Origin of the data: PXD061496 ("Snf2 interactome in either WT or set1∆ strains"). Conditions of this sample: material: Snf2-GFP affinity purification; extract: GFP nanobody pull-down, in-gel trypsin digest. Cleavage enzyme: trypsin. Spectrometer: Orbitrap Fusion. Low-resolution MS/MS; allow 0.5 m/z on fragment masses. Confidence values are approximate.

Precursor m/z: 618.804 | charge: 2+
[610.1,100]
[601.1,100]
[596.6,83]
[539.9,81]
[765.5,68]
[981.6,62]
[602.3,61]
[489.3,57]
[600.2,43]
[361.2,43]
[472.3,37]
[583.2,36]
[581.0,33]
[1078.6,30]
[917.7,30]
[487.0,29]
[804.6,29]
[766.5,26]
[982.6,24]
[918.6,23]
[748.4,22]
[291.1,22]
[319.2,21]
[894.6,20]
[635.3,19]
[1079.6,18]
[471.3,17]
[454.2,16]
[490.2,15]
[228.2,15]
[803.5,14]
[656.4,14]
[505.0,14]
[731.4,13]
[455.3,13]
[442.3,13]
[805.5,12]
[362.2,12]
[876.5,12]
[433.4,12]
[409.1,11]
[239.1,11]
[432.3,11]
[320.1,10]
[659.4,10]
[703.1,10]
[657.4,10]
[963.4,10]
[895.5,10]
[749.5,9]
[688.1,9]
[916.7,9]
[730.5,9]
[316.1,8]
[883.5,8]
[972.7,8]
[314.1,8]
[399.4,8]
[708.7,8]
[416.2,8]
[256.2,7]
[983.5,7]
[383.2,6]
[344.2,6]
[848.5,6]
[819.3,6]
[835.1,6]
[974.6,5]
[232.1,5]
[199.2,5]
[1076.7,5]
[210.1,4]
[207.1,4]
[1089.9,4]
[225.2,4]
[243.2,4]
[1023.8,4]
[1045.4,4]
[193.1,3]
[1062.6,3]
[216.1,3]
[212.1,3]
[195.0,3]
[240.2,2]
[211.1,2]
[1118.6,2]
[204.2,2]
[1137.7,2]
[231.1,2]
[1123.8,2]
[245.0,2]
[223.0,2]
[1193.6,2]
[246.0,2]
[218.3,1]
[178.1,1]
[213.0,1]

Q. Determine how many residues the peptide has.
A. The peptide is 9 residues long.

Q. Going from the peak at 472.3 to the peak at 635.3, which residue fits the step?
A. The match is tyrosine (Y): gap 163.0, residue mass 163.1.

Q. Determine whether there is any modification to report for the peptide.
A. Yes, this peptide carries carbamidomethylation on the N-terminus.

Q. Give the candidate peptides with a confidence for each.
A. [Carbamidomethyl]-TPSEYIQWR
How sure: 85%

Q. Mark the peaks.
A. 361.2 (y2+ +WR); 489.3 (y3+ +Q); 765.5 (y5+ +YI); 383.2 (y5++); 894.6 (y6+ +E); 981.6 (y7+ +S); 1078.6 (y8+ +P); 539.9 (y8++); 256.2 (b2+ +[Carbamidomethyl]-TP); 472.3 (b4+ +SE); 635.3 (b5+ +Y); 748.4 (b6+ +I); 1062.6 (b8+ +QW); 344.2 (y2-NH3+); 471.3 (y3-H2O+); 454.2 (b4-H2O+); 1045.4 (b8-NH3+); 228.2 (a2+); 848.5 (a7+); 876.5 (b7+ or y6-H2O+); 610.1 (precursor-H2O++); 362.2 (y2+ 13C); 490.2 (y3+ 13C); 749.5 (b6+ 13C); 766.5 (y5+ 13C); 895.5 (y6+ 13C); 982.6 (y7+ 13C); 1079.6 (y8+ 13C)

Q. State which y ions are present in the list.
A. y2, y3, y5, y6, y7 and y8.

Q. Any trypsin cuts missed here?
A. Count: 0.

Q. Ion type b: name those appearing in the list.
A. b2, b4, b5, b6 and b8.